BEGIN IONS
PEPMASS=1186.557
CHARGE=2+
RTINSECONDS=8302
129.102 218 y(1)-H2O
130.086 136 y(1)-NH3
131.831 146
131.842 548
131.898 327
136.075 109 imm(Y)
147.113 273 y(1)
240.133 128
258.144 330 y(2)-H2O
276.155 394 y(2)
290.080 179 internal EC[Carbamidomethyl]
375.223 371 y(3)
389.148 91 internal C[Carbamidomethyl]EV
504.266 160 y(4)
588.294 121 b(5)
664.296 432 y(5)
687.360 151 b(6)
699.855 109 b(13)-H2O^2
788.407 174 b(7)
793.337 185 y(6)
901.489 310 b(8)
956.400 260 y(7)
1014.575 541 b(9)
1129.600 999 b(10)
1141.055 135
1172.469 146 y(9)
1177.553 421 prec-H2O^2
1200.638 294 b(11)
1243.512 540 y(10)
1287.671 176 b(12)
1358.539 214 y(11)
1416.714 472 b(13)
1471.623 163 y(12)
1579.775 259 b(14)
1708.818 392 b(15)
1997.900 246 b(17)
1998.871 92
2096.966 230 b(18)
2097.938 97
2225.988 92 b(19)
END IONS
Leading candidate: SAIC[Carbamidomethyl]RVTLLDASEYEC[Carbamidomethyl]EVEK
Confidence: 99%
Mods: carbamidomethylation on C4 and carbamidomethylation on C16
Calculated mass: 2371.1036 Da
Matched intensity: 86%
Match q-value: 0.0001
Taxon: Homo sapiens

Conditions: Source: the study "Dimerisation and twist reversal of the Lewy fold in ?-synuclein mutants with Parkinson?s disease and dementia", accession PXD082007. Origin (species): Homo sapiens. Proteins were proteolysed with trypsin. Fragmentation type: HCD.